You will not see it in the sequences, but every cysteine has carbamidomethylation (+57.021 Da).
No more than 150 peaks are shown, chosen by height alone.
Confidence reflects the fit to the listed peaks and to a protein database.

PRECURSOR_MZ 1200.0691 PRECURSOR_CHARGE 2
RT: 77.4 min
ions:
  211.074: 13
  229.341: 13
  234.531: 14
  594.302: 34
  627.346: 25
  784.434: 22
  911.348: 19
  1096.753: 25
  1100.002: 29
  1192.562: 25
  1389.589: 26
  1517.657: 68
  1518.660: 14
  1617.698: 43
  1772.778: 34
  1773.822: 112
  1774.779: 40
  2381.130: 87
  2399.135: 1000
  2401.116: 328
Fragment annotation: 594.302: y(5), 1517.657: y(13), 1772.778: y(16), 627.346: b(6), 2399.135: prec, 1518.660: y(13) isotope
Leading candidate: ALQGEKGVVECAYVEGDGQYAR - 60%

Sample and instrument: Derived from Salmonella enterica subsp. enterica serovar Typhimurium str. 14028S. Experimental condition: strain: 14028s (NCTC 12023); genotype: wild type; material: whole cell lysate; treatment: growth temperature 20 °C; medium: LB medium. Proteolytic enzyme: trypsin. Analysis was carried out on Q Exactive.